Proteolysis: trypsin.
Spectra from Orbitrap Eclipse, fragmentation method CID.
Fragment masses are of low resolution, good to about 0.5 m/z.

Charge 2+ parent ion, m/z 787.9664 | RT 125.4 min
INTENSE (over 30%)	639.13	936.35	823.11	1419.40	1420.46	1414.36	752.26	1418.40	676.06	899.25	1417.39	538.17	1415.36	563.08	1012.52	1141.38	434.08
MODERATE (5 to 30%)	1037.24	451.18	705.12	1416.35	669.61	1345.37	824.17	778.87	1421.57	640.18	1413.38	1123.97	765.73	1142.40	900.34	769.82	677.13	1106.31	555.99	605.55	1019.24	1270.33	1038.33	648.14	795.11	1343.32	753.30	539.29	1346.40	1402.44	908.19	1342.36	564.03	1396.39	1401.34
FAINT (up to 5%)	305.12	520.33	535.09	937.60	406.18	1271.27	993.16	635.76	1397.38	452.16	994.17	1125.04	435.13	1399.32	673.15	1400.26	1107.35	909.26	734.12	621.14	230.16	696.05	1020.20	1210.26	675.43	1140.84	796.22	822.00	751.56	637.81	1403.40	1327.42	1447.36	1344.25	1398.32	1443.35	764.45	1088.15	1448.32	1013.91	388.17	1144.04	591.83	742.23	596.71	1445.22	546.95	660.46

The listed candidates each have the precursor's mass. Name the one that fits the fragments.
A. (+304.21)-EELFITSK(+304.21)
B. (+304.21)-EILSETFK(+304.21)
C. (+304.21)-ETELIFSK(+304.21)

A, sequence (+304.21)-EELFITSK(+304.21). Matches among the b and y ions: 14 for A, 6 for B and 8 for C.

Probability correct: 99%
Annotation: 406.18 = a1 | 434.08 = b1 | 435.13 = b1 M+1 | 451.18 = y1 | 452.16 = y1 M+1 | 535.09 = a2 | 538.17 = y2 | 539.29 = y2 M+1 | 563.08 = b2 | 564.03 = b2 M+1 | 621.14 = y3-H2O | 639.13 = y3 | 640.18 = y3 M+1 | 648.14 = a3 | 676.06 = b3 | 677.13 = b3 M+1 | 734.12 = y4-H2O | 752.26 = y4 | 753.30 = y4 M+1 | 778.87 = precursor-H2O 2+ | 823.11 = b4 | 824.17 = b4 M+1 | 899.25 = y5 | 900.34 = y5 M+1 | 936.35 = b5 | 1012.52 = y6 | 1019.24 = b6-H2O | 1020.20 = b6-H2O M+1 | 1037.24 = b6 | 1038.33 = b6 M+1 | 1106.31 = b7-H2O | 1107.35 = b7-H2O M+1 | 1141.38 = y7 | 1142.40 = y7 M+1